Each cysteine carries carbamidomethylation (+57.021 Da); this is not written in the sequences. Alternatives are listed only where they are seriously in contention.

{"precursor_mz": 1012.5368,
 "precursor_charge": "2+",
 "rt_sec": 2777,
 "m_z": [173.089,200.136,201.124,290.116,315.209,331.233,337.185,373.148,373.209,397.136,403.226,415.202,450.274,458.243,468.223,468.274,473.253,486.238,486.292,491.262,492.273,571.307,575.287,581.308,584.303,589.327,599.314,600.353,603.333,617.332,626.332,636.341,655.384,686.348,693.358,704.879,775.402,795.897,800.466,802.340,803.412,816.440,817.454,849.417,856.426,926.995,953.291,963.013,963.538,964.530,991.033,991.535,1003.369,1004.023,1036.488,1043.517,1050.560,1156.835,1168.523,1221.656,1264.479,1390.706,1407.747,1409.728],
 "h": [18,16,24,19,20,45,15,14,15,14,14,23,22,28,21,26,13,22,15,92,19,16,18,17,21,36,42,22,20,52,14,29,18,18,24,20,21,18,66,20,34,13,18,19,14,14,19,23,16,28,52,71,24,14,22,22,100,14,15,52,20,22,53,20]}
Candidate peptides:
- TAMSLLWK[+43.0058]SYPLVCIAK, high, 90%
Theoretical neutral mass: 2023.0635 Da
Precursor error: -2.2 ppm
Matched intensity: 44%
Backbone bonds with an ion: 9 of 16
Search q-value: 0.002
Protein match: Liver carboxylesterase 1 (CES1, P23141)
Residues: 377-393
Precursor neutral mass: 2023.059 Da
Residues whose order the peaks leave open: T1-A2, M3-S4, P11-V13, I15-K17
Peak annotations:
mz,ion
173.089,b2
201.124,y2-NH3
290.116,int AMS
331.233,y3
373.148,b4-H2O
473.253,y4-H2O
486.238,b5-H2O
491.262,y4
599.314,b6-H2O
617.332,b6
800.466,y7
803.412,b7
817.454,y13^2
963.538,y8
1004.023,p-NH3^2
1043.517,b9-H2O
1050.560,y9
1221.656,y10
1390.706,y11-NH3
1407.747,y11

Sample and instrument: Sampled organism(s): Homo sapiens. Recorded for this sample: strain: HepaRG; material: differentiated HepaRG cells. Proteolytic enzyme: trypsin. Acquired on 6550 iFunnel Q-TOF LC/MS.